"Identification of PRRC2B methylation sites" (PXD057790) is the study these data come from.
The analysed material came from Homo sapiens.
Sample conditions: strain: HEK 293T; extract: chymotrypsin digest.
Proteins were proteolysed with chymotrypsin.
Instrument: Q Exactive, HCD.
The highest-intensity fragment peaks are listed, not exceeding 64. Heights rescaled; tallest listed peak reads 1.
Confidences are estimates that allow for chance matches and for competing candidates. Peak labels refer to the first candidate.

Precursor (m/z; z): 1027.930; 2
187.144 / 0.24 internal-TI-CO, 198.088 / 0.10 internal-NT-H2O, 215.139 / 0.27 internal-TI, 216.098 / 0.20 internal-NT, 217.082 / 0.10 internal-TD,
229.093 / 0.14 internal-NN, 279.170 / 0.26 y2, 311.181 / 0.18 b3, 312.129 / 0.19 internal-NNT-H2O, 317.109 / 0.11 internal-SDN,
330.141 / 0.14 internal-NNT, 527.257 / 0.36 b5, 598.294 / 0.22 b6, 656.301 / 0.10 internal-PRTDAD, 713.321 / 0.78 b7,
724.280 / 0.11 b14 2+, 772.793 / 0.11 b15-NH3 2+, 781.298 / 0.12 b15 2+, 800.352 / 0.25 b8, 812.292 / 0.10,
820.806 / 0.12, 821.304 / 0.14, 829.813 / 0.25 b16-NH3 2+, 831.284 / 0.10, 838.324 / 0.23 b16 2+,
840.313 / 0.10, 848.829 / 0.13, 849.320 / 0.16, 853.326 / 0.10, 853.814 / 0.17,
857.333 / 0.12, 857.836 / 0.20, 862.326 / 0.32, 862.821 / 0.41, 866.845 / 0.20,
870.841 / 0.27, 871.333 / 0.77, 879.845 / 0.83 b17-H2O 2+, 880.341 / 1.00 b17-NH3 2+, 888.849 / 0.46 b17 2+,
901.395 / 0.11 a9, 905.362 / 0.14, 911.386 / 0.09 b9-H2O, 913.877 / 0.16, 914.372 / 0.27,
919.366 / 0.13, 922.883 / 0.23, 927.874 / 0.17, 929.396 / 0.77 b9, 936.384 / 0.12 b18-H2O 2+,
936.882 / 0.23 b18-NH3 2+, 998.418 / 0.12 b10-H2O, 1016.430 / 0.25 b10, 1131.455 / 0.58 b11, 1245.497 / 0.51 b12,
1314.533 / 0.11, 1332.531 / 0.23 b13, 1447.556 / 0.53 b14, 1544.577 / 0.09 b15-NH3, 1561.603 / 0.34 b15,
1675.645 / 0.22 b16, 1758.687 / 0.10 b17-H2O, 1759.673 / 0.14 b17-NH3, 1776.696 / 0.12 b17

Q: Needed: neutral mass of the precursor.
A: Result 2053.845 Da; calc: (m/z − 1.00728) × 2.

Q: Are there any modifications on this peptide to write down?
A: No reportable modification.

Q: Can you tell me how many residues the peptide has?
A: Residues: 19.

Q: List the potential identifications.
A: GPRTDADSESDNSDNNTIF
Match probability: 99%

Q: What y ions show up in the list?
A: y2.

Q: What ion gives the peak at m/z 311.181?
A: What appears at m/z 311.181 is b3, namely the first 3 residues (GPR), charge 1+.